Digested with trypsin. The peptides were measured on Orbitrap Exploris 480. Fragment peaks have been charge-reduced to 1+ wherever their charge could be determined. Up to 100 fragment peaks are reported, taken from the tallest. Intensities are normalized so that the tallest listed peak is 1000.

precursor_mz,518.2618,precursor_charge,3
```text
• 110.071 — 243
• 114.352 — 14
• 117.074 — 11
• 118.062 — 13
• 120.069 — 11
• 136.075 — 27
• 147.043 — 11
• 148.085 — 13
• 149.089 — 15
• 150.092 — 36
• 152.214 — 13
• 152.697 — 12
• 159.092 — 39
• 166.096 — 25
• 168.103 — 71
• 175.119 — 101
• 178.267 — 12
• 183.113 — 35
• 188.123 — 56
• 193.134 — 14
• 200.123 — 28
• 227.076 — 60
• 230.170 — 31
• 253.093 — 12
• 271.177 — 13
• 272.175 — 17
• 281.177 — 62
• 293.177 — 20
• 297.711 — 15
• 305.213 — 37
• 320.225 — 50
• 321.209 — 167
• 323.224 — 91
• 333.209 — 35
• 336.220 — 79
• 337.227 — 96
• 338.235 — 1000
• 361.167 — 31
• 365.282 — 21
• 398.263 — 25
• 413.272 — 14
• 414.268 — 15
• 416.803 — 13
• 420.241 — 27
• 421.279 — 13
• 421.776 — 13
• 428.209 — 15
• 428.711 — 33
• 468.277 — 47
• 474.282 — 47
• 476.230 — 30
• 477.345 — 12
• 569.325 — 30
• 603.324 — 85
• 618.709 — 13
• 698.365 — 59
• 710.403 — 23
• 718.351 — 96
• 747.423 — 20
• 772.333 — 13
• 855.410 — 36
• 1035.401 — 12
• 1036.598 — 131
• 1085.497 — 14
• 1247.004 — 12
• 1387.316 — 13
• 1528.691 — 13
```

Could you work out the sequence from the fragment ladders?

For the precursor at m/z 518.2618 in charge state 3+, the neutral mass is 1551.764 Da.

From the C-terminus, the y series, with water plus one proton (19.018) as its origin:
y1 175.119: +156.101 = R
y3 474.282: +299.163 = tentatively L/I + W, order unknown
y4 603.324: +129.042 = E
y5 718.351: +115.027 = D
y6 855.410: +137.059 = H
y8 1085.497: +230.087 = tentatively E + T, order unknown
What remains between the final y ion and the whole peptide (MH+)? 467.27 = Y with the terminal +304.21

The b series goes from the N-terminus, and its starting value is a proton (1.007):
b1 468.277: +467.270 = Y with the terminal +304.21
b2 569.325: +101.048 = T
b3 698.365: +129.040 = E

From these steps alone: [TMTpro]-YTEHDE<299.163>R.

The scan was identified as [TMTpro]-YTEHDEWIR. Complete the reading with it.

299.163: WI, 299.163 by calculation
Peptide mass: 1551.764 Da (calculated).

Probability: 99%
Fragment matches:
110.071,immonium H
136.075,immonium Y
159.092,immonium W
175.119,y1
271.177,y2-NH3
305.213,intact tag
428.209,y6²⁺
468.277,b1
474.282,y3
569.325,b2
603.324,y4
698.365,b3
718.351,y5
855.410,y6
1085.497,y8